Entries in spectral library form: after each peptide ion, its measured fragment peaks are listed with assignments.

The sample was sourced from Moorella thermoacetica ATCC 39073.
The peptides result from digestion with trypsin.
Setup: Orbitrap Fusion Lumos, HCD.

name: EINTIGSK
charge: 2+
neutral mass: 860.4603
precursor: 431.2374
pic 110.072 / 7
pic 120.081 / 20
pic 129.066 / 26
pic 129.103 / 48 = y1-H2O
pic 130.066 / 6
pic 130.087 / 29 = y1-NH3
pic 130.104 / 4 = y1-H2O iso1
pic 136.076 / 10
pic 143.118 / 11
pic 147.113 / 58 = y1
pic 155.082 / 4
pic 155.118 / 5
pic 159.092 / 11
pic 169.134 / 4
pic 170.060 / 4
pic 170.118 / 4
pic 171.077 / 5
pic 173.093 / 5
pic 173.128 / 4
pic 175.119 / 16
pic 178.243 / 6
pic 187.144 / 5
pic 188.103 / 7
pic 189.087 / 4
pic 191.118 / 7
pic 197.129 / 100
pic 198.088 / 9
pic 209.105 / 7
pic 215.139 / 71 = a2
pic 216.098 / 11
pic 216.135 / 6 = y2-H2O
pic 218.150 / 5
pic 219.116 / 17
pic 223.155 / 9
pic 225.123 / 15 = b2-H2O
pic 226.155 / 7
pic 227.120 / 5
pic 228.119 / 7
pic 234.145 / 15 = y2
pic 240.098 / 7
pic 240.123 / 4
pic 244.166 / 49
pic 248.161 / 7
pic 251.151 / 10
pic 256.114 / 5
pic 257.146 / 9
pic 273.158 / 6 = y3-H2O
pic 274.187 / 11
pic 278.657 / 5
pic 279.678 / 5
pic 280.180 / 5
pic 282.145 / 10
pic 283.147 / 10
pic 283.177 / 6
pic 284.133 / 4
pic 285.144 / 13
pic 291.167 / 83 = y3
pic 294.145 / 4
pic 297.120 / 9
pic 301.168 / 7 = y6-H2O++
pic 301.663 / 6 = y6-NH3++
pic 303.180 / 9
pic 311.172 / 9
pic 335.195 / 6
pic 339.166 / 13 = b3-H2O
pic 356.172 / 8
pic 358.212 / 5
pic 358.549 / 4
pic 361.027 / 19
pic 364.157 / 4
pic 371.702 / 9
pic 386.228 / 22
pic 402.245 / 9
pic 404.251 / 36 = y4
pic 413.238 / 16
pic 414.222 / 49
pic 422.204 / 19
pic 440.214 / 10 = b4-H2O
pic 464.261 / 5
pic 487.292 / 4 = y5-H2O
pic 503.292 / 13
pic 505.299 / 30 = y5
pic 508.277 / 6
pic 515.286 / 4
pic 531.267 / 7
pic 557.352 / 4
pic 558.356 / 6
pic 559.355 / 7
pic 584.306 / 4
pic 601.329 / 17 = y6-H2O
pic 602.315 / 24 = y6-NH3
pic 603.354 / 10
pic 605.340 / 4
pic 614.326 / 17
pic 618.322 / 25
pic 619.340 / 69 = y6
pic 630.308 / 5
pic 689.356 / 5
pic 694.389 / 9
pic 743.396 / 4
$$$$
How sure: 0.99

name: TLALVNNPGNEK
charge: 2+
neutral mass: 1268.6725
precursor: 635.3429
pic 120.081 / 8
pic 129.102 / 63 = y1-H2O
pic 130.087 / 9 = y1-NH3
pic 136.076 / 3
pic 147.113 / 20 = y1
pic 157.134 / 3
pic 175.119 / 5
pic 178.256 / 4
pic 183.149 / 7
pic 185.128 / 3
pic 185.165 / 35
pic 187.144 / 29 = a2
pic 199.181 / 3
pic 200.139 / 4
pic 211.144 / 7
pic 212.103 / 4
pic 213.160 / 45
pic 215.139 / 16 = b2
pic 228.134 / 5
pic 233.165 / 12
pic 240.134 / 3
pic 242.186 / 18
pic 244.093 / 4
pic 258.145 / 11 = y2-H2O
pic 260.197 / 9
pic 261.160 / 10
pic 276.155 / 10 = y2
pic 286.177 / 15 = b3
pic 313.224 / 5
pic 317.218 / 10
pic 318.181 / 3
pic 325.188 / 2
pic 326.244 / 4
pic 329.222 / 3
pic 330.225 / 3
pic 340.186 / 7
pic 341.145 / 6
pic 342.222 / 3
pic 347.208 / 6
pic 374.240 / 34
pic 375.201 / 23
pic 376.206 / 32
pic 387.188 / 4
pic 398.166 / 3
pic 399.258 / 4 = b4
pic 405.198 / 3
pic 408.209 / 4
pic 411.223 / 6
pic 444.270 / 4
pic 454.230 / 6
pic 460.291 / 15
pic 461.296 / 35
pic 463.747 / 2
pic 472.259 / 11
pic 476.236 / 9
pic 487.324 / 5
pic 488.336 / 8
pic 489.290 / 13
pic 505.193 / 4
pic 512.274 / 3
pic 522.218 / 14
pic 526.261 / 2 = y5-H2O
pic 527.249 / 3 = y5-NH3
pic 528.801 / 3
pic 539.319 / 2
pic 540.267 / 11
pic 544.273 / 20 = y5
pic 585.341 / 5
pic 587.266 / 3
pic 595.268 / 4
pic 600.359 / 12
pic 604.270 / 9
pic 605.279 / 9
pic 613.279 / 10
pic 617.286 / 2
pic 617.399 / 5
pic 618.273 / 4
pic 626.273 / 3
pic 641.306 / 3
pic 645.362 / 2
pic 658.317 / 5 = y6
pic 668.357 / 4
pic 669.299 / 7
pic 670.311 / 2
pic 718.359 / 5
pic 755.329 / 2 = y7-NH3
pic 772.357 / 12 = y7
pic 793.516 / 2
pic 797.407 / 9
pic 815.415 / 100
pic 864.552 / 2
pic 871.429 / 14 = y8
pic 925.497 / 4
pic 943.511 / 27
pic 984.513 / 8 = y9
pic 993.596 / 3
pic 1038.542 / 2
pic 1055.549 / 14 = y10
pic 1056.591 / 19
pic 1169.662 / 3
$$$$
How sure: 0.99